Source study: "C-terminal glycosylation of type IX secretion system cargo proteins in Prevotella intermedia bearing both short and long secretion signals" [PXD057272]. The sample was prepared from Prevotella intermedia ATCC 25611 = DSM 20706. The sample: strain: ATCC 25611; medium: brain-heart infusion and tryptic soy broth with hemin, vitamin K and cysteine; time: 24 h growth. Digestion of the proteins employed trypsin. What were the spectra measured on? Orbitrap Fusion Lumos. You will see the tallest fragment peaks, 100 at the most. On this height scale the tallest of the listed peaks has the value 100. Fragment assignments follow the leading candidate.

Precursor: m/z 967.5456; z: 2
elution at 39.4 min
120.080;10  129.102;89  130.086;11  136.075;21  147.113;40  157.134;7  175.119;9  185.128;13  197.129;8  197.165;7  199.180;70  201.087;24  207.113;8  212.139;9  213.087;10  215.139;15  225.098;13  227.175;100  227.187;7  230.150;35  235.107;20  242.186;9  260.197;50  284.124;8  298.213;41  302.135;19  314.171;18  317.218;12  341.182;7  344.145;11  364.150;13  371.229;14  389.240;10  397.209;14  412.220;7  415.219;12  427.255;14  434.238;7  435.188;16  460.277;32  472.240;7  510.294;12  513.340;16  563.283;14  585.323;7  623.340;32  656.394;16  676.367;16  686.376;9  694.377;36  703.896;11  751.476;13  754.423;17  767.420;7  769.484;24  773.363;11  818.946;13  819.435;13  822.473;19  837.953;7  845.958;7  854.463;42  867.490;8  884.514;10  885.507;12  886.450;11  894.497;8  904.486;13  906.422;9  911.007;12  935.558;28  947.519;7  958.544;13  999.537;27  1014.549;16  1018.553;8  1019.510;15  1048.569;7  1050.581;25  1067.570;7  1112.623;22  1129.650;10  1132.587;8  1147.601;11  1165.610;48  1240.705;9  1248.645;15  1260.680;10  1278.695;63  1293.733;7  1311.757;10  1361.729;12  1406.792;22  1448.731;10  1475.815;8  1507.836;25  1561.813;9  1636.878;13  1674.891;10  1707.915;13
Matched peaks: 147.11 = y1, 260.20 = y2, 389.24 = y3, 460.28 = y4, 623.34 = y5, 694.38 = y6, 822.47 = y7, 935.56 = y8, 1050.58 = y9, 1165.61 = y10, 1278.70 = y11, 1406.79 = y12, 703.90 = y12^2, 1507.84 = y13, 754.42 = y13^2, 1636.88 = y14, 818.95 = y14^2, 1707.92 = y15, 854.46 = y15^2, 911.01 = y16^2, 227.18 = b2, 298.21 = b3, 427.26 = b4, 656.39 = b6, 769.48 = b7, 884.51 = b8, 999.54 = b9, 1112.62 = b10, 1240.71 = b11, 1311.76 = b12, 1674.89 = b15, 837.95 = b15^2, 894.50 = b16^2, 129.10 = y1-18, 130.09 = y1-17, 242.19 = y2-18, 371.23 = y3-18, 676.37 = y6-18, 1147.60 = y10-18, 1260.68 = y11-18, 845.96 = y15-17^2, 510.29 = b5-18, 751.48 = b7-18, 867.49 = b8-17, 1293.73 = b12-18, 199.18 = a2, 958.54 = precursor-18^2, 157.13 = int(LA-28), 185.13 = int(LA), 201.09 = int(AE), 207.11 = int(AY-28), 212.14 = int(TK-18), 230.15 = int(TK), 235.11 = int(AY), 284.12 = int(AET-18), 302.14 = int(AET), 314.17 = int(LAE), 344.15 = int(LDD), 364.15 = int(YAE), 415.22 = int(LAET), 434.24 = int(KAYA), 435.19 = int(AYAE), 472.24 = int(KLDD), 136.08 = imm Y
Best candidate: ILAETKLDDLKAYAEIK
Probability: 0.99
Mods: none; Monoisotopic mass: 1933.0772 Da; Mass error: -0.3 ppm; Bond coverage: 16 of 16; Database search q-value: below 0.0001; Measured neutral mass: 1933.077 Da; Stretches of unproven order: none